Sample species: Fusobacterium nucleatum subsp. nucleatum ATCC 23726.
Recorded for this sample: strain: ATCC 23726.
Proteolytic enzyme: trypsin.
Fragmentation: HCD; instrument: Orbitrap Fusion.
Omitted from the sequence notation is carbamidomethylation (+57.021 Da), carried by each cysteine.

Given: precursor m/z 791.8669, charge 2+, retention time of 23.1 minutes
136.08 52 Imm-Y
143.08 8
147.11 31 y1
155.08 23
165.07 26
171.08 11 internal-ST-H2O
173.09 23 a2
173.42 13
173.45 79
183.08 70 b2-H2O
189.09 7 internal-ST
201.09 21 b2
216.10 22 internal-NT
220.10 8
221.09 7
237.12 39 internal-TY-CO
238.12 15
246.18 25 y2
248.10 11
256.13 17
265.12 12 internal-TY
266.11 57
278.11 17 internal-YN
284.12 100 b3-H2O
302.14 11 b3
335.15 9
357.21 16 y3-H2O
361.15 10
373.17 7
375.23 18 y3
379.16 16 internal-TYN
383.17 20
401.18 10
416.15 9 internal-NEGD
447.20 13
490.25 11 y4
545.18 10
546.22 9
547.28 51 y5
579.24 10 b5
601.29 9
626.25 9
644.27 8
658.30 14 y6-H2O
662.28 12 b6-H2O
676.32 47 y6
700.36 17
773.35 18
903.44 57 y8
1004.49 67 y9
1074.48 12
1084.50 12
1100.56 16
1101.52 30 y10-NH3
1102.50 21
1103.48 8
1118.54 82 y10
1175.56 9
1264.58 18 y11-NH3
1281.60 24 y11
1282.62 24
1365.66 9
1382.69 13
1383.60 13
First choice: (+42.01)-ASTYNTLNEGDEVK
Estimated confidence: 90%
Modified residues: acetylation on the N-terminus
Elemental formula: C66H103N17O28
Mass error: +2.1 ppm
Cleavages seen: 11 of 13
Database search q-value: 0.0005
From protein: ABC transporter, ATP-binding protein (HMPREF0397_0119, D5RA84)
Position in protein: 322-335
Organism: Fusobacterium nucleatum